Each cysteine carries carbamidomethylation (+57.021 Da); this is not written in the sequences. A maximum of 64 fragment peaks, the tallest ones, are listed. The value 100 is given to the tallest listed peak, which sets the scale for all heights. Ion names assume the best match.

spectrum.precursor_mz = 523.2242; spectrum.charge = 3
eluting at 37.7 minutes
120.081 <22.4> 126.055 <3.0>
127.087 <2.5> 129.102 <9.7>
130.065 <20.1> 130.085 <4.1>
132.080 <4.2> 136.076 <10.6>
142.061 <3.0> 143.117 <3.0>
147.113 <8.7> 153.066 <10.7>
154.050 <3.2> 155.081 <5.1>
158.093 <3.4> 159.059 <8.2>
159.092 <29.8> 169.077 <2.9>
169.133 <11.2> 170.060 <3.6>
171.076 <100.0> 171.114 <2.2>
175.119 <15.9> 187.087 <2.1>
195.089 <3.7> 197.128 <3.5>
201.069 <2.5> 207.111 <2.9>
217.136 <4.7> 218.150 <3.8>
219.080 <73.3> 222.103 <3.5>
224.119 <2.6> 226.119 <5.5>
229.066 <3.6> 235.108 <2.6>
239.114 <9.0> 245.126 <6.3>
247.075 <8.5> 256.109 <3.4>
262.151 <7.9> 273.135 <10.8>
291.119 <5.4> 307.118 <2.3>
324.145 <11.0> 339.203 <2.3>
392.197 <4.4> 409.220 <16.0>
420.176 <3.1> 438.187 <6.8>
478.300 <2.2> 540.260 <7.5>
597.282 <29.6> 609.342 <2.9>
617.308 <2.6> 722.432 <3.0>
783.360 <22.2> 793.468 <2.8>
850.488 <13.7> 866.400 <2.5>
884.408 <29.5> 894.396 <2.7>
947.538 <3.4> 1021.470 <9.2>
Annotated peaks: 175.12 y1 +R, 262.15 y2 +S, 409.22 y3 +F, 540.26 y4 +M, 597.28 y5 +G, 783.36 y6 +W, 884.41 y7 +T, 1021.47 y8 +H, 247.08 b2 +DM, 158.09 y1-17, 245.13 y2-17, 392.20 y3-17, 866.40 y7-18, 229.07 b2-18, 219.08 a2, 207.11 int FS-28, 235.11 int FS, 239.11 int HT, 324.15 int WH, 438.19 int NWH, 120.08 Imm-F, 159.09 Imm-W
Putative peptide: DMNWHTWGMFSR
Estimated confidence: 99%
Mods: none; Monoisotopic mass: 1566.6496 Da; Cleavages seen: 9 of 11; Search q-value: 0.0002; Source protein: Maltase-glucoamylase (MGAM, A0A8V0XE23); Location: 1106-1117; Taxon: Gallus gallus; Measured neutral mass: 1566.651 Da
Likely interfering peptide: VPGALMFLAK (2+), giving 147.11 y1, 197.13 b2, 218.15 y2, 478.30 y4, 609.34 y5, 722.43 y6, 793.47 y7, 850.49 y8, 947.54 y9

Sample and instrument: The sample material stems from Gallus gallus. The sample: material: enrichment culture cell pellet from caecal digesta; treatment: 13C-labelled myo-inositol, 1 mM; dose: 1 mM; time: 8 hour incubation; medium: anaerobic minimal medium, 39 °C. enzyme=trypsin. Tandem mass spectra were obtained on Q Exactive HF by means of HCD fragmentation.